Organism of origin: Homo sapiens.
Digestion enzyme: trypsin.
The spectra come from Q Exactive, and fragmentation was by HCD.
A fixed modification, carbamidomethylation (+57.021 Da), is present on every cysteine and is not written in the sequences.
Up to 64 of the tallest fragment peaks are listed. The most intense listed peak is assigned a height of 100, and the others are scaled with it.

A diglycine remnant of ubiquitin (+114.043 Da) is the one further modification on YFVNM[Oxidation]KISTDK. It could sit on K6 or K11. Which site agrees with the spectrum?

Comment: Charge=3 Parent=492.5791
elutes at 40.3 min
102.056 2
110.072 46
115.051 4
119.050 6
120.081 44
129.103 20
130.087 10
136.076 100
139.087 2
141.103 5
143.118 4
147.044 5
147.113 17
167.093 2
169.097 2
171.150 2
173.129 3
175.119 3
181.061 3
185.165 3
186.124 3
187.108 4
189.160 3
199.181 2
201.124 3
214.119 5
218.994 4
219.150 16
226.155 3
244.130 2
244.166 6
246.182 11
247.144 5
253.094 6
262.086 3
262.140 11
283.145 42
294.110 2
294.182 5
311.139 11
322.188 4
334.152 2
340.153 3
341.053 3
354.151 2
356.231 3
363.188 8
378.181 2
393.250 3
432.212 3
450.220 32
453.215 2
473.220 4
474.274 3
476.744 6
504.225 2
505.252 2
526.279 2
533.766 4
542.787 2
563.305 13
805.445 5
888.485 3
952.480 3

K6 fits y1+ at 147.113, y4+ at 450.220 and y5+ at 563.305; the alternative, K11, fails to. Site assignment: K6 (YFVNM[Oxidation]K[GG]ISTDK).

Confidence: 99%
Peak identities:
| m/z | ion |
|---|---|
| 136.08 | immonium Y |
| 120.08 | immonium F |
| 283.15 | a2+ |
| 450.22 | y4+ |
| 129.10 | y1-H2O+ |
| 147.11 | y1+ |
| 219.15 | int. FV-CO |
| 563.31 | y5+ |
| 262.14 | y2+ |
| 311.14 | b2+ |
| 130.09 | y1-NH3+ |
| 363.19 | y3+ |
| 476.74 | y7++ |
| 214.12 | int. VN |
| 247.14 | int. FV |
| 805.45 | y6+ |
| 533.77 | y8++ |
| 262.09 | int. NM[Oxidation] |
| 432.21 | y4-H2O+ |
| 201.12 | int. IS |
| 888.49 | y7-CH4SO+ |
| 952.48 | y7+ |
| 186.12 | int. VN-CO |
| 356.23 | int. K[GG]I |
| 173.13 | int. IS-CO |
| 244.13 | y2-H2O+ |
| 504.23 | int. NM[Oxidation]K[GG] |